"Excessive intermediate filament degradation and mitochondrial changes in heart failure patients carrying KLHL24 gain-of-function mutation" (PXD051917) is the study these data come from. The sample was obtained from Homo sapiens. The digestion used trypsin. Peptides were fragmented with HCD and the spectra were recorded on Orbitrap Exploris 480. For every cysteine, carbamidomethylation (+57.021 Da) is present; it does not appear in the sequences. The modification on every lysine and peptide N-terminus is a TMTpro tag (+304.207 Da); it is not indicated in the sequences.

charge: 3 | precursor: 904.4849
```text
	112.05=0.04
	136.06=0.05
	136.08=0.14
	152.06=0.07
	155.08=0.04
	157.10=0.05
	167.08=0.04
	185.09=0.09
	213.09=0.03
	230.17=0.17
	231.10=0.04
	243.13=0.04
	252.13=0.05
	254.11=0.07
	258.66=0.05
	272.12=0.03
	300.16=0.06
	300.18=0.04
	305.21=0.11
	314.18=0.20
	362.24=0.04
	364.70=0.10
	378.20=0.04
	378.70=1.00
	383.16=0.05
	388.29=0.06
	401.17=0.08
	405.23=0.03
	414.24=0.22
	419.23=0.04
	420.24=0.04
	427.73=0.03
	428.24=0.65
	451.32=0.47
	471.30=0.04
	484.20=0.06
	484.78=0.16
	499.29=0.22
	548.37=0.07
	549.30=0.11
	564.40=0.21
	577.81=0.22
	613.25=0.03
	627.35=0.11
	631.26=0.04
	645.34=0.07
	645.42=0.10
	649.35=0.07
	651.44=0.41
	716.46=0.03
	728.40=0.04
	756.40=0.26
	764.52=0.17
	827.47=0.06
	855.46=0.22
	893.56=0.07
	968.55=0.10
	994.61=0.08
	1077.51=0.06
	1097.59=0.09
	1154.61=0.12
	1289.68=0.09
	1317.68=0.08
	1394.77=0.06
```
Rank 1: GHQEVLEGYPSSETELSLK (confidence 99%)
Mods: only the fixed ones; Theoretical neutral mass: 2710.4311 Da; Mass error: +0.7 ppm; Explained intensity: 80%; Bonds covered: 15 of 18; Species: Homo sapiens; Neutral mass: 2710.433 Da; Stretches of unproven order: P10-E13
Assigned peaks: 136.08 [immonium Y], 157.10 [PS-CO internal], 167.08 [PS-H2O internal], 185.09 [PS internal], 213.09 [ET-H2O internal], 231.10 [ET internal], 243.13 [LE internal], 254.11 [PSS-H2O internal], 272.12 [PSS internal], 300.16 [LEG internal], 305.21 [whole tag], 314.18 [b3 2+], 362.24 [b1], 378.70 [b4 2+], 401.17 [PSSE internal], 419.23 [b5-H2O 2+], 428.24 [b5 2+], 451.32 [y1], 471.30 [a2], 484.78 [b6 2+], 499.29 [b2], 549.30 [b7 2+], 564.40 [y2], 577.81 [b8 2+], 627.35 [b3], 631.26 [PSSETE internal], 651.44 [y3], 728.40 [a4], 756.40 [b4], 764.52 [y4], 827.47 [a5], 855.46 [b5], 893.56 [y5], 968.55 [b6], 994.61 [y6], 1097.59 [b7], 1154.61 [b8], 1289.68 [a9], 1317.68 [b9], 1394.77 [y10]